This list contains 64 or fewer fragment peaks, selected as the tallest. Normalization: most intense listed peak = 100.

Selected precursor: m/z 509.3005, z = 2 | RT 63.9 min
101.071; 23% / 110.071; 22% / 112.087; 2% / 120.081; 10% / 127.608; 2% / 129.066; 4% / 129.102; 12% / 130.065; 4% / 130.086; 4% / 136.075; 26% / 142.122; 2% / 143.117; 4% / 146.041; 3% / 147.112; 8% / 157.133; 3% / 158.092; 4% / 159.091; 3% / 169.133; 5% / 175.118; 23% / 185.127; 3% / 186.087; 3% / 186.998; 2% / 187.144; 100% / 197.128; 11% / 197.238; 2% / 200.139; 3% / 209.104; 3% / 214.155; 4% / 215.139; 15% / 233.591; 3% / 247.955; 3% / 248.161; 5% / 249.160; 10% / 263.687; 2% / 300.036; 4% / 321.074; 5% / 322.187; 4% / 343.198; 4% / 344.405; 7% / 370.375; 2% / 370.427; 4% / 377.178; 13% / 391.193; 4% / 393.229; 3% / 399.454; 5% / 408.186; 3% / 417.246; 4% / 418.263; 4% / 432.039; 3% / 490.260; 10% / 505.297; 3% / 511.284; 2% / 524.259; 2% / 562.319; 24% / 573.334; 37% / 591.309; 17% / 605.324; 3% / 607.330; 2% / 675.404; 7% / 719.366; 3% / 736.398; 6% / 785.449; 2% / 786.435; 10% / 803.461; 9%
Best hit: TIQIGSGITK (firm)
Mods: none
Calculated mass: 1016.5866 Da
Mass error: -0.2 ppm
Share of listed intensity explained: 45%
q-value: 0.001
Protein match: Cell division protein FtsZ (ftsZ, P0A9A8)
Protein positions: 57-66
Measured neutral mass: 1016.586 Da
Specificity: one end was not made by the enzyme
Assigned peaks:
147.112: y1+
248.161: y2+
418.263: y4+
505.297: y5+
562.319: y6+
675.404: y7+
803.461: y8+
215.139: b2+
343.198: b3+
129.102: y1-H2O+
130.086: y1-NH3+
785.449: y8-H2O+
786.435: y8-NH3+
393.229: y8-H2O++
197.128: b2-H2O+
187.144: a2+
101.071: immonium Q

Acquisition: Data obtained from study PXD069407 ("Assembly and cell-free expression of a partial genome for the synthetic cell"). Conditions of this sample: material: cell-free expression reaction (PURE system); time: 16 h at 37 °C; extract: tryptic digest. The peptides come from proteins digested with trypsin. MS/MS acquired on Q Exactive.